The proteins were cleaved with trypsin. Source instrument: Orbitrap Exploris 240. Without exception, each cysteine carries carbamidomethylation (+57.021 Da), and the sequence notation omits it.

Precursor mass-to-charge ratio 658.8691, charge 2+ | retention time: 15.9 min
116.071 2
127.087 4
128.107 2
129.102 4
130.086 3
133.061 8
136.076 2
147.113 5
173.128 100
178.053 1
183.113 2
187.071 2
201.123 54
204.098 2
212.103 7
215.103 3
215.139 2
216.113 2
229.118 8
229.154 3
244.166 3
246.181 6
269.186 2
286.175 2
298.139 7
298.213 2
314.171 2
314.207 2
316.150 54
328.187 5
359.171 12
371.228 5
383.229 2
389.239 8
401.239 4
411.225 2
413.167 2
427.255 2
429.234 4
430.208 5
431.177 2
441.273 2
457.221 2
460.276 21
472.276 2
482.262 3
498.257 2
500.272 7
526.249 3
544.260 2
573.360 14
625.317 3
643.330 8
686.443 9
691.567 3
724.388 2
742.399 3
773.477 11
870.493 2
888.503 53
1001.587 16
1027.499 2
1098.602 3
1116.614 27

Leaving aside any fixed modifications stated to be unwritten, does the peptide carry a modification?
Modified: yes (methylation on E10).

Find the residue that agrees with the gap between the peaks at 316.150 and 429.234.
The two peaks differ by 113.084; this matches leucine or isoleucine (L/I), residue mass 113.084.

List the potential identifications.
SLDLDSIIAE(+14.02)VK
Confidence: 90%

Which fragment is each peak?
173.128	a2
201.123	b2
316.150	b3
888.503	y8
1116.614	y10
460.276	y4
1001.587	y9
573.360	y5
773.477	y7
686.443	y6
229.118	internal-LD
389.239	y3
298.139	b3-H2O
246.181	y2
371.228	y3-H2O
147.113	y1
328.187	internal-IAE(+14.02)
429.234	b4
129.102	y1-H2O
401.239	a4
526.249	b5-H2O
215.103	internal-AE(+14.02)
229.154	y2-NH3
130.086	y1-NH3
1098.602	y10-H2O
183.113	b2-H2O
411.225	b4-H2O
431.177	internal-DLDS
314.171	internal-AE(+14.02)V
870.493	y8-H2O
427.255	internal-IAE(+14.02)V
441.273	internal-IIAE(+14.02)
544.260	b5
298.213	internal-IIA
314.207	internal-SII

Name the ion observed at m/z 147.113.
m/z 147.113 is identified as y1, representing the last residue (K), charge 1+.

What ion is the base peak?
Ion: a2. m/z: 173.128. Corresponds to the first 2 residues (SL), charge 1+, minus CO.